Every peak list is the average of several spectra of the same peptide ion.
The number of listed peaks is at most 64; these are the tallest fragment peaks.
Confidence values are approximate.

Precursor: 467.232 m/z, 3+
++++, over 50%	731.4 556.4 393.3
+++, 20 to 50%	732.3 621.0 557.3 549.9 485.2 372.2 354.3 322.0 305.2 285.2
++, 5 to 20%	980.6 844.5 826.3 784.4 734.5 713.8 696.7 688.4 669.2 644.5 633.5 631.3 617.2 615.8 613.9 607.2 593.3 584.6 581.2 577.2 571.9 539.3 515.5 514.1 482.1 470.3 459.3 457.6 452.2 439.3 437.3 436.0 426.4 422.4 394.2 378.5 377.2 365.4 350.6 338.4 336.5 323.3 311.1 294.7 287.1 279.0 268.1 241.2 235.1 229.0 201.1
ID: FHSIMDIYAFR - 99%
Modifications: none | Elemental formula: C66H94N16O16S | Matched intensity: 43% | Cleavages seen: 7 of 10 | Protein's organism: Escherichia coli | Order not fixed by the main ion series: F1-H2, A9-R11
Assignments: 285.2 [b2]; 305.2 [y2-NH3]; 372.2 [b3]; 393.3 [y3]; 394.2 [y3 isotope]; 485.2 [b4]; 539.3 [y4-NH3]; 556.4 [y4]; 557.3 [y4 isotope]; 731.4 [b6]; 732.3 [b6 isotope]; 784.4 [y6]; 844.5 [b7]

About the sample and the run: The sample comes from Escherichia coli. MS2 fragmentation method: HCD. Fragment tolerance: 0.5 m/z.